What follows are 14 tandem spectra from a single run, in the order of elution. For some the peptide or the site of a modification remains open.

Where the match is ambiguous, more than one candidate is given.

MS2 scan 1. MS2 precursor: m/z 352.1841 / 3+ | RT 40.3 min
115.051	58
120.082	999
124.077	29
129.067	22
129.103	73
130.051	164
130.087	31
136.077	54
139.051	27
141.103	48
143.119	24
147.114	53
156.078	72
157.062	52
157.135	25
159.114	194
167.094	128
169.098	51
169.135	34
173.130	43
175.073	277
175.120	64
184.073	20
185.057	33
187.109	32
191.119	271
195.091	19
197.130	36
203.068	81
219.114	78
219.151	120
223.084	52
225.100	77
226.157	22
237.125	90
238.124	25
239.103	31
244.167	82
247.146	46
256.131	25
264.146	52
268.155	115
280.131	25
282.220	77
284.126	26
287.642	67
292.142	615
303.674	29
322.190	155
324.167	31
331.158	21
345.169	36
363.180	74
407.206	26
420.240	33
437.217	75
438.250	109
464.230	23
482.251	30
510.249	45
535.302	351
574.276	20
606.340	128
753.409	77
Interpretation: DSVFAPH(+57.02)PK - 75%
Peak labels: {"120.08": "F immonium", "129.10": "y1-H2O", "130.09": "y1-NH3", "141.10": "int. AP-CO", "147.11": "y1", "159.11": "int. SV-CO", "169.10": "int. AP", "175.07": "a2", "185.06": "b2-H2O", "187.11": "int. SV", "191.12": "int. FA-CO", "203.07": "b2", "219.11": "int. FA", "219.15": "int. VF-CO", "226.16": "y2-H2O", "244.17": "y2", "247.15": "int. VF", "264.15": "int. PH(+57.02)-CO", "268.16": "y4^2", "284.13": "b3-H2O", "292.14": "int. PH(+57.02)", "303.67": "y5^2", "363.18": "int. APH(+57.02)", "420.24": "y3-H2O", "438.25": "y3", "510.25": "int. FAPH(+57.02)", "535.30": "y4", "606.34": "y5", "753.41": "y6"}

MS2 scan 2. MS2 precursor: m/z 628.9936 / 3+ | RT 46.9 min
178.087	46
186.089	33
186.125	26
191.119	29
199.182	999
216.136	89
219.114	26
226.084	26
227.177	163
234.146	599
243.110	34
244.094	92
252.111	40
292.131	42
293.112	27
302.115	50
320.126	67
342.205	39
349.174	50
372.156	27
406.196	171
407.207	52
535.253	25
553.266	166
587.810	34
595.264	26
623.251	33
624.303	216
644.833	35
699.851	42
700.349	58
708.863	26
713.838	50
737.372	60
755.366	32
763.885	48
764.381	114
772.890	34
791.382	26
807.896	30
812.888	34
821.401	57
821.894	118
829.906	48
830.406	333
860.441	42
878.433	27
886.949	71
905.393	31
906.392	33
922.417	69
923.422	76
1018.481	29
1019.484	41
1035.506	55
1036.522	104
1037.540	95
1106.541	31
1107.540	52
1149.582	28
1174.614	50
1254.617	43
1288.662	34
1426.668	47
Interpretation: LIDQQNHNK(+57.02)IAFGDSK - 45% / LIDQQNH(+57.02)NKIAFGDSK - 25%
Peak labels (best match): {"191.12": "int. AF-CO", "199.18": "a2", "216.14": "y2-H2O", "219.11": "int. AF", "227.18": "b2", "234.15": "y2", "243.11": "int. QN", "244.09": "int. DQ", "252.11": "int. NH", "320.13": "int. FGD", "342.21": "b3", "349.17": "y3", "372.16": "int. DQQ", "406.20": "y4", "535.25": "y5-H2O", "553.27": "y5", "624.30": "y6", "699.85": "y12-NH3^2", "700.35": "y12-NH3^2 13C", "829.91": "y14^2"}

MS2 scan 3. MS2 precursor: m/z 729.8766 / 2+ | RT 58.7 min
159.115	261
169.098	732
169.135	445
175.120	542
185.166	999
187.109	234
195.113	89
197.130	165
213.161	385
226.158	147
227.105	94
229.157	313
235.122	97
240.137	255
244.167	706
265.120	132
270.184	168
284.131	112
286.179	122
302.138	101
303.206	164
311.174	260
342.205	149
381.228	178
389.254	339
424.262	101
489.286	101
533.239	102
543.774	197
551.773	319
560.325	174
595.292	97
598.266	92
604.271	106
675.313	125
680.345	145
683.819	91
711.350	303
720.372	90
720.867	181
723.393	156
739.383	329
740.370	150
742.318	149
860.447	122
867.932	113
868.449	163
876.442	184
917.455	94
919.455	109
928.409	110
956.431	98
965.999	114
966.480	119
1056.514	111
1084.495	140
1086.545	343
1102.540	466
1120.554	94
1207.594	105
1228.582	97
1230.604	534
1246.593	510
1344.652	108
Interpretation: VIGSPEH(+15.99)YAWGVK - 35% / VIGSP(+15.99)EHYAWGVK - 20%
Peak labels (best match): {"185.17": "a2", "213.16": "b2", "229.16": "y2-NH3", "270.18": "b3", "286.18": "y3-NH3", "303.21": "y3", "489.29": "y4", "551.77": "y9^2", "560.33": "y5", "595.29": "y10^2", "680.35": "y12^2", "720.87": "prec-H2O^2", "723.39": "y6", "876.44": "y7", "1102.54": "y9", "1228.58": "y11-H2O", "1246.59": "y11"}

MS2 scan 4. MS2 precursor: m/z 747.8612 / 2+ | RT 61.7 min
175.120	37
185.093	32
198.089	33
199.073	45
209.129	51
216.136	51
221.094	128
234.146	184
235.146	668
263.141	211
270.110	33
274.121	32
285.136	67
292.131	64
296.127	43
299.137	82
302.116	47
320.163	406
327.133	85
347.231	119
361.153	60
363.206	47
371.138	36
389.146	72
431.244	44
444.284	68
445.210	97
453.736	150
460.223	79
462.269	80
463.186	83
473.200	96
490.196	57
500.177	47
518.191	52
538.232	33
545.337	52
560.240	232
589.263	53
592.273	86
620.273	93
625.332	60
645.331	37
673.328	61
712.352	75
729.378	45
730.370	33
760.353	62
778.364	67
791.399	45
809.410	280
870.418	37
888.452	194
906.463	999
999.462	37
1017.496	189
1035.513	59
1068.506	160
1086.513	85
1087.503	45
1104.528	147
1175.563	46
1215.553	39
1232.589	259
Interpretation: VYGAS(-18.01)EPPSYDLSK - 65% / VYGASE(-18.01)PPSYDLSK - 25%
Peak labels (best match): {"185.09": "int. PS", "198.09": "int. GAS(-18.01)", "199.07": "int. S(-18.01)E", "216.14": "y2-H2O", "221.09": "int. YG", "234.15": "y2", "235.15": "a2", "263.14": "b2", "270.11": "int. AS(-18.01)E", "292.13": "int. YGA", "296.13": "int. S(-18.01)EP", "320.16": "b3", "327.13": "int. GAS(-18.01)E", "347.23": "y3", "361.15": "int. YGAS(-18.01)", "445.21": "int. PPSY", "453.74": "y8^2", "460.22": "b5", "463.19": "int. PSYD", "560.24": "int. PPSYD", "589.26": "b6", "673.33": "int. PPSYDL", "712.35": "y6", "791.40": "y7-H2O", "809.41": "y7", "888.45": "y8-H2O", "906.46": "y8", "1017.50": "y9-H2O", "1035.51": "y9", "1086.51": "y10-H2O", "1087.50": "y10-NH3", "1104.53": "y10", "1175.56": "y11", "1215.55": "y12-NH3", "1232.59": "y12"}

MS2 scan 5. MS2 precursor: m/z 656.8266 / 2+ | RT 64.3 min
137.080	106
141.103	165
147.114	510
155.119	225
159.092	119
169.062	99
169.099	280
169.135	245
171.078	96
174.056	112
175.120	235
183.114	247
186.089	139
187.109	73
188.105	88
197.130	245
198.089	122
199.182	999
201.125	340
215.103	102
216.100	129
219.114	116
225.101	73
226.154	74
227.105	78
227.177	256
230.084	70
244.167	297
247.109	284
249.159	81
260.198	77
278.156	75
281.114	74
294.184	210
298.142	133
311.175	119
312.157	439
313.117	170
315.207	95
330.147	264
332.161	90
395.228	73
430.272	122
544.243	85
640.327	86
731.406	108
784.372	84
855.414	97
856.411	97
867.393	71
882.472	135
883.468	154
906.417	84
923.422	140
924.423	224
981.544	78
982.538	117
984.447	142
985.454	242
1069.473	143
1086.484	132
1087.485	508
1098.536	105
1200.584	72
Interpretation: IIYGDSTAD(-18.01)TFK - 10% / IIYGD(-18.01)STADTFK - 10% / IIYGDST(-18.01)ADTFK - 10% / IIYGDS(-18.01)TADTFK - 5%
Peak labels (best match): {"147.11": "y1", "199.18": "a2", "227.18": "b2", "294.18": "y2", "923.42": "y9", "1086.48": "y10"}

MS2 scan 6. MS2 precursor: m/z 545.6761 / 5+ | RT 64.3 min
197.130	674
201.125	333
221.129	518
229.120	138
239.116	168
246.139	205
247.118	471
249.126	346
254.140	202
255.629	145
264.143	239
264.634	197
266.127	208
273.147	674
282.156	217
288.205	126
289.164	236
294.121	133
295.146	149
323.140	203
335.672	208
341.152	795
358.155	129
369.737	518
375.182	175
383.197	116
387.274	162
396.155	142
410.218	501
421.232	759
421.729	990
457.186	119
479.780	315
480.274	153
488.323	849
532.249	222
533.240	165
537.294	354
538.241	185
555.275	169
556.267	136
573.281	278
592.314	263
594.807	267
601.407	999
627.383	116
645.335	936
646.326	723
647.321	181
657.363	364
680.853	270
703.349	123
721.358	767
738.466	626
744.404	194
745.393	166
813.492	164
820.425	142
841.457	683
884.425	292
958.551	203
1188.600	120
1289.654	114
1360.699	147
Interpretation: KH(+15.99)QYPVEEHTVATDDGYHLTVLR - 75%
Peak labels: {"282.16": "b2", "288.21": "y2", "335.67": "b5^2", "358.16": "int. GYH", "369.74": "y6^2", "387.27": "y3", "396.16": "int. EEH", "410.22": "b3", "479.78": "y8^2", "488.32": "y4", "537.29": "y9^2", "555.28": "b4-H2O", "573.28": "b4", "594.81": "y10^2", "601.41": "y5", "645.34": "y11^2", "680.85": "y12^2", "738.47": "y6", "958.55": "y8", "1188.60": "y10", "1289.65": "y11", "1360.70": "y12"}

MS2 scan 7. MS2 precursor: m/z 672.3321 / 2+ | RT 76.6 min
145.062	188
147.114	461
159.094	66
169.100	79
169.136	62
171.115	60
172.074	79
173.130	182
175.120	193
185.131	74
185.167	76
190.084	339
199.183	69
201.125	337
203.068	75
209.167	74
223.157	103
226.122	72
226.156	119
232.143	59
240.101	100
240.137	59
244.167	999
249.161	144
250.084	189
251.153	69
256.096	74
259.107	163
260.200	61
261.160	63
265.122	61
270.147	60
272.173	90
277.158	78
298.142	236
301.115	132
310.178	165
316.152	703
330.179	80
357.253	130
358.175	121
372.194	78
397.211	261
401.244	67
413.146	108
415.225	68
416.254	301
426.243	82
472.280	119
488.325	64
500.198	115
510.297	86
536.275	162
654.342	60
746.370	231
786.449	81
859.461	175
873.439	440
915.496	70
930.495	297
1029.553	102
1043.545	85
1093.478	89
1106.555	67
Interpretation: (+57.02)-DQQEIYISYK - 50% / D(+57.02)QQEIYISYK - 20%
Peak labels (best match): {"145.06": "a1", "147.11": "y1", "301.12": "b2", "310.18": "y2", "397.21": "y3", "510.30": "y4", "786.45": "y6", "915.50": "y7", "1043.55": "y8"}

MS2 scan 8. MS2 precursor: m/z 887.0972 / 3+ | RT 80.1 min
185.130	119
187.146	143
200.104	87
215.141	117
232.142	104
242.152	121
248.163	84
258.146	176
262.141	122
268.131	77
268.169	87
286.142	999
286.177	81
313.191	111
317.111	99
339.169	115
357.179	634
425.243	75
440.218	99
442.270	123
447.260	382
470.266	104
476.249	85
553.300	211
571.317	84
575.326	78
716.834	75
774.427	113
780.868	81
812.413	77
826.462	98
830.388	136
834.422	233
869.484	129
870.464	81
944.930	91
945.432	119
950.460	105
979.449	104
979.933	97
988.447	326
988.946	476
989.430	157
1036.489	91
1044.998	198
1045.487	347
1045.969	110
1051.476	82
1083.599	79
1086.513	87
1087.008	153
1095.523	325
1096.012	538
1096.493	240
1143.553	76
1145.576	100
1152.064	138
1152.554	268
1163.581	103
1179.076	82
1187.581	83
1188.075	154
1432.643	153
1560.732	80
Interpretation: DGLALTLSNDVQGDD(-18.01)GRPAYGDGKDK - 40% / DGLALTLSNDVQGD(-18.01)DGRPAYGDGKDK - 40%
Peak labels (best match): {"185.13": "int. LA", "187.15": "int. LT-CO", "215.14": "int. LT", "242.15": "int. GLA", "258.15": "a3", "262.14": "y2", "268.13": "b3-H2O", "268.17": "int. ALT-H2O", "286.14": "b3", "286.18": "int. ALT", "317.11": "int. SND", "339.17": "b4-H2O", "357.18": "b4", "442.27": "a5", "447.26": "y4", "470.27": "b5", "553.30": "b6-H2O", "571.32": "b6", "716.83": "y14^2", "780.87": "y15^2", "830.39": "y16^2", "944.93": "y18^2", "945.43": "y18^2 13C", "950.46": "y9", "979.45": "y19-H2O^2", "979.93": "y19-NH3^2", "988.45": "y19^2", "988.95": "y19^2 13C", "1036.49": "y20-NH3^2", "1045.00": "y20^2", "1086.51": "y21-H2O^2", "1087.01": "y21-NH3^2", "1095.52": "y21^2", "1143.55": "y22-NH3^2", "1145.58": "y11-H2O", "1152.06": "y22^2", "1163.58": "y11", "1179.08": "y23-NH3^2", "1187.58": "y23^2", "1188.08": "y23^2 13C", "1432.64": "y14", "1560.73": "y15"}

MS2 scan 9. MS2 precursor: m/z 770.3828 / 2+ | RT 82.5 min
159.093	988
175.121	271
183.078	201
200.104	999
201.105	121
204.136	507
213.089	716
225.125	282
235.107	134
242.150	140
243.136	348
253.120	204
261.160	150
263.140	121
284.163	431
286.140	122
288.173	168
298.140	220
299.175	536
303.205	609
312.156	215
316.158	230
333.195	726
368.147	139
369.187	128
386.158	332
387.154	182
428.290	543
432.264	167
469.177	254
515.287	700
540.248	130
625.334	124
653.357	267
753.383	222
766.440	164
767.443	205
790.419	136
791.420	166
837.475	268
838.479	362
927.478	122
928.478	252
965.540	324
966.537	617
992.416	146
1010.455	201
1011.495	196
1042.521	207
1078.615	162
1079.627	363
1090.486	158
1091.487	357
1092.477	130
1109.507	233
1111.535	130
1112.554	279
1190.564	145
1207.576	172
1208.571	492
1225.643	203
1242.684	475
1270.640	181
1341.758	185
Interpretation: none found

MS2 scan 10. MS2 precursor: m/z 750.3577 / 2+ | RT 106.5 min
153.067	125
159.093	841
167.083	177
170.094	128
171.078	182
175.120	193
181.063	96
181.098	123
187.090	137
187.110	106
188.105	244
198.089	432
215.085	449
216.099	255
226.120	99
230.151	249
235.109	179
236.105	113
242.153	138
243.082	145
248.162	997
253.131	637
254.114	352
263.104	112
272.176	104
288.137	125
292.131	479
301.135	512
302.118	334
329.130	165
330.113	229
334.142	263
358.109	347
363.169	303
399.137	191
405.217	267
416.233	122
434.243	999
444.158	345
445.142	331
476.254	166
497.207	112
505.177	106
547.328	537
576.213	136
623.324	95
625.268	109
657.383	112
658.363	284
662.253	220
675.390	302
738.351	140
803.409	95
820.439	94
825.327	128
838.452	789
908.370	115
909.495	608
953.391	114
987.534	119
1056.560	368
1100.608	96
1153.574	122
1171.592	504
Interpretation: NTMD(-18.01)FAYQLWTK - 75% / NT(-18.01)MDFAYQLWTK - 15%
Peak labels (best match): {"159.09": "W immonium", "188.11": "a2", "198.09": "b2-H2O", "216.10": "b2", "230.15": "y2-H2O", "235.11": "int. AY", "242.15": "int. QL", "248.16": "y2", "288.14": "int. WT", "292.13": "int. YQ", "329.13": "b3-H2O", "330.11": "b3-NH3", "363.17": "int. AYQ", "405.22": "int. YQL", "416.23": "y3-H2O", "434.24": "y3", "444.16": "b4", "476.25": "int. AYQL", "547.33": "y4", "657.38": "y5-H2O", "658.36": "y5-NH3", "675.39": "y5", "820.44": "y6-H2O", "825.33": "b7", "838.45": "y6", "909.50": "y7", "953.39": "b8", "1056.56": "y8", "1153.57": "y9"}

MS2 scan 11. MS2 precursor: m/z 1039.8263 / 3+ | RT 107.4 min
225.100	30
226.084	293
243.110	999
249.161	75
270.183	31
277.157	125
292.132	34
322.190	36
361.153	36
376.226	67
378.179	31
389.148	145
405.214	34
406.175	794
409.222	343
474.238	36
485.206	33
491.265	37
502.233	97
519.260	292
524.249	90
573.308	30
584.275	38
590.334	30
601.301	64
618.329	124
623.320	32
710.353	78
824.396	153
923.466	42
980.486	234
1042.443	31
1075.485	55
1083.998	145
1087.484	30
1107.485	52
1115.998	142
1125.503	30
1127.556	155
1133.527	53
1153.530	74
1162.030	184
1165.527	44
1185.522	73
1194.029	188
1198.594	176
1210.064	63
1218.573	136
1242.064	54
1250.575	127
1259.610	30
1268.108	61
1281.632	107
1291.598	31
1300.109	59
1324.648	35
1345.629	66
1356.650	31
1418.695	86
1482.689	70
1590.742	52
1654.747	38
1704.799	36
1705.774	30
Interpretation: NQYLVLGVGTNW(+3.99)NGDHM(+15.99)AFGVNSVDSFR - 85%
Peak labels: {"225.10": "b2-H2O", "226.08": "b2-NH3", "243.11": "b2", "249.16": "int. YL-CO", "270.18": "int. VLG", "277.16": "int. YL", "292.13": "int. QY", "322.19": "y2", "376.23": "int. YLV", "378.18": "a3", "389.15": "b3-NH3", "405.21": "int. QYL", "406.18": "b3", "409.22": "y3", "491.27": "a4", "502.23": "b4-NH3", "519.26": "b4", "524.25": "y4", "590.33": "a5", "601.30": "b5-NH3", "618.33": "b5", "623.32": "y5", "710.35": "y6", "824.40": "y7", "923.47": "y8", "980.49": "y9", "1084.00": "y20-CH4SO^2", "1087.48": "y19^2", "1107.49": "y20-NH3^2", "1116.00": "y20^2", "1127.56": "y10", "1133.53": "y21-CH4SO^2", "1162.03": "y22-CH4SO^2", "1165.53": "y21^2", "1185.52": "y22-NH3^2", "1194.03": "y22^2", "1198.59": "y11", "1218.57": "y23-CH4SO^2", "1242.06": "y23-NH3^2", "1250.58": "y23^2", "1268.11": "y24-CH4SO^2", "1281.63": "y12-CH4SO", "1291.60": "y24-NH3^2", "1300.11": "y24^2", "1324.65": "y25-CH4SO^2", "1345.63": "y12", "1356.65": "y25^2", "1418.70": "y13-CH4SO", "1482.69": "y13", "1590.74": "y15-CH4SO", "1654.75": "y15"}

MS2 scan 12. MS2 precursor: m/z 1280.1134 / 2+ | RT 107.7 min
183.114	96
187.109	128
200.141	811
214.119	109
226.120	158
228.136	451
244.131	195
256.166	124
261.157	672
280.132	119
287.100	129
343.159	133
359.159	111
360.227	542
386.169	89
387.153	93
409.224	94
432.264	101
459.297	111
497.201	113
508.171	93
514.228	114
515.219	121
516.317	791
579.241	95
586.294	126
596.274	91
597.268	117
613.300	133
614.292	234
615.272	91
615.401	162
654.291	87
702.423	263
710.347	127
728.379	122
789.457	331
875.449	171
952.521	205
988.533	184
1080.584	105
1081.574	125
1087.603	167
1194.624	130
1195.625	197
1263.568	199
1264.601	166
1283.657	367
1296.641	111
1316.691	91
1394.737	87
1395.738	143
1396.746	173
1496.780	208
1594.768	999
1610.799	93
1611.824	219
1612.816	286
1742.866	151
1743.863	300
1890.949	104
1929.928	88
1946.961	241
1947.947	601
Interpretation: NIDGNVGFMDTLSN(+0.98)QYSSVGVVNK - 65% / NIDGNVGFMDTLSNQ(+0.98)YSSVGVVNK - 10%
Peak labels (best match): {"187.11": "int. SV", "200.14": "a2", "214.12": "int. NV", "228.14": "b2", "244.13": "y2-NH3", "256.17": "int. VGV", "261.16": "y2", "287.10": "int. DGN", "343.16": "b3", "360.23": "y3", "386.17": "int. DGNV", "459.30": "y4", "497.20": "b5-NH3", "514.23": "b5", "516.32": "y5", "596.27": "b6-NH3", "613.30": "b6", "702.42": "y7", "789.46": "y8", "952.52": "y9", "1080.58": "y10", "1195.63": "y11", "1264.60": "y12-H2O", "1395.74": "y13", "1396.75": "y13 13C", "1496.78": "y14", "1594.77": "y15-NH3", "1611.82": "y15", "1612.82": "y15 13C", "1742.87": "y16", "1743.86": "y16 13C", "1929.93": "y18-NH3", "1946.96": "y18"}

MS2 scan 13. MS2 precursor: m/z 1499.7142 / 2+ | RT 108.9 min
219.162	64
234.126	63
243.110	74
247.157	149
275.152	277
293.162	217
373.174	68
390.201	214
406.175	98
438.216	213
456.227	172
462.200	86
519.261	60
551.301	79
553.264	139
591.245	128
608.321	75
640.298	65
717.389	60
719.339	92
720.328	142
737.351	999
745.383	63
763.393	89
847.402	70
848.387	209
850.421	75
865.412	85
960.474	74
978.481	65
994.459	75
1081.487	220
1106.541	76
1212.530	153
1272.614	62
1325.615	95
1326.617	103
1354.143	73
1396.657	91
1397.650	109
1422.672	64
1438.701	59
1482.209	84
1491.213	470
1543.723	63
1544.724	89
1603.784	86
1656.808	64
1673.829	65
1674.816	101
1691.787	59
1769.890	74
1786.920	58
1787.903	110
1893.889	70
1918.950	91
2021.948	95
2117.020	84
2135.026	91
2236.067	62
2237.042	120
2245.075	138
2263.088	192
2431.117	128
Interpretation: (+42.01)-LHYIGHSQGATTFFALMSEQPSYNEK - 85%
Peak labels: {"275.15": "b2-H2O", "293.16": "b2", "373.17": "y3-NH3", "390.20": "y3", "438.22": "b3-H2O", "456.23": "b3", "462.20": "int. PSYN", "551.30": "b4-H2O", "553.26": "y4", "591.25": "int. PSYNE", "608.32": "b5-H2O", "640.30": "y5", "719.34": "y6-H2O", "720.33": "y6-NH3", "737.35": "y6", "745.38": "b6-H2O", "763.39": "b6", "847.40": "y7-H2O", "848.39": "y7-NH3", "850.42": "b7", "865.41": "y7", "960.47": "b8-H2O", "978.48": "b8", "994.46": "y8", "1081.49": "y9", "1106.54": "b10", "1212.53": "y10", "1325.62": "y11", "1326.62": "y11 13C", "1396.66": "y12", "1397.65": "y12 13C", "1438.70": "b13-NH3", "1491.21": "prec-NH3^2", "1543.72": "y13", "1544.72": "y13 13C", "1656.81": "b15-NH3", "1673.83": "b15", "1769.89": "b16-NH3", "1786.92": "b16", "2245.08": "b20-NH3"}

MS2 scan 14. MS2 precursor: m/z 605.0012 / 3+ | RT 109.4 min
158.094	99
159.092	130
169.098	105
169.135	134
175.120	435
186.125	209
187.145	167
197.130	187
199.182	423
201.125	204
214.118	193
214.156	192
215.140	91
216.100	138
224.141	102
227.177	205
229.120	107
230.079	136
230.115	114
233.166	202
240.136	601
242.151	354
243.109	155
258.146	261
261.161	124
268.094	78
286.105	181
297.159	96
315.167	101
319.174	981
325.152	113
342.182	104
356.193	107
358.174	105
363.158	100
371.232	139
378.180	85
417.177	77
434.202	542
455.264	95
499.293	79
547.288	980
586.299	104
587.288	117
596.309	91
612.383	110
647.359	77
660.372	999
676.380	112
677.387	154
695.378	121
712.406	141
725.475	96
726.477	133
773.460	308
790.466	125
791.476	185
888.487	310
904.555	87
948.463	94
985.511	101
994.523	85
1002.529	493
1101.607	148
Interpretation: GSIIQNVVNN(+0.98)LIIDGSR - 95%
Peak labels: {"158.09": "y1-NH3", "175.12": "y1", "186.13": "int. NV-CO", "199.18": "int. II-CO", "201.13": "int. SI", "214.12": "int. NV", "214.16": "int. IQ-CO", "227.18": "int. II", "229.12": "int. N(+0.98)L", "230.08": "int. NN(+0.98)", "240.14": "b3-H2O", "242.15": "int. IQ", "243.11": "int. QN", "258.15": "b3", "319.17": "y3", "342.18": "int. QNV", "356.19": "int. IQN", "371.23": "b4", "417.18": "y4-NH3", "434.20": "y4", "455.26": "int. IQNV", "499.29": "b5", "547.29": "y5", "596.31": "b6-NH3", "660.37": "y6", "695.38": "b7-NH3", "712.41": "b7", "773.46": "y7", "888.49": "y8", "985.51": "y9-NH3", "1002.53": "y9", "1101.61": "y10"}

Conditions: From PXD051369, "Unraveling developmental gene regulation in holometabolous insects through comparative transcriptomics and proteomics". The sample was sourced from Bombyx mori. Conditions of this sample: material: whole animal; time: egg, freshly laid (white); stage: egg. Proteins were proteolysed with trypsin. Instrument = Orbitrap Exploris 480; fragmentation = HCD.